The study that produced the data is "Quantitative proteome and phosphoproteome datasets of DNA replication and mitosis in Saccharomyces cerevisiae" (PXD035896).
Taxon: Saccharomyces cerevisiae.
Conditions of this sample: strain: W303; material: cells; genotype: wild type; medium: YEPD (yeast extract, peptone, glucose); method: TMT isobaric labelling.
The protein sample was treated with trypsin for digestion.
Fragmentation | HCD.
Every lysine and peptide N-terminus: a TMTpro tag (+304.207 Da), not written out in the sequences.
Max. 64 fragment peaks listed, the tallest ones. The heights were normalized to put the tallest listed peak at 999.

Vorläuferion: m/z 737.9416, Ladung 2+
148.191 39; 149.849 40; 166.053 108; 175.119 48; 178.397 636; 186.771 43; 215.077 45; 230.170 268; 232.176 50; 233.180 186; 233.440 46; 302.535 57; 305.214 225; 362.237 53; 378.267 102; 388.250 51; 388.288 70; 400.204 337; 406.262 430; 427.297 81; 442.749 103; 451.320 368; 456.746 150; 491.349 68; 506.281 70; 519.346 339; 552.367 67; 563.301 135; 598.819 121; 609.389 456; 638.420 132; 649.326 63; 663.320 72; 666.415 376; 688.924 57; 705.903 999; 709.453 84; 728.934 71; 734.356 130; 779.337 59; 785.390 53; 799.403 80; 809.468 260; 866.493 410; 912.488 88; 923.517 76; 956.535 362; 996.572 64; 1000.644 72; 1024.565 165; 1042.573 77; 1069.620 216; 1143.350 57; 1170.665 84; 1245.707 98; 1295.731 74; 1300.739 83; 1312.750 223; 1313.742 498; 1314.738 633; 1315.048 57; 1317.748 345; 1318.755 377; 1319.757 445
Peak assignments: 451.320 [y1]; 552.367 [y2]; 609.389 [y3]; 809.468 [y5]; 956.535 [y6]; 1069.620 [y7]; 406.262 [b1]; 519.346 [b2]; 666.415 [b3]; 866.493 [b5]; 923.517 [b6]; 1024.565 [b7]; 378.267 [a1]; 491.349 [a2]; 638.420 [a3]; 996.572 [a7]; 728.934 [precursor-H2O(2+)]; 305.214 [whole tag]
Best match: TLFAEGTK 99%
Modified residues: only the fixed ones
Molecular formula: C55[13C]14H113N11[15N]4O19
Theoretical neutral mass: 1473.8688 Da
Error: -0.1 ppm
Matched intensity: 36%
Bonds covered: 6 of 7
Source protein: Endochitinase (CTS1, P29029)
Protein positions: 173-180
Organism: Saccharomyces cerevisiae
Order not shown by the fragments: A4-E5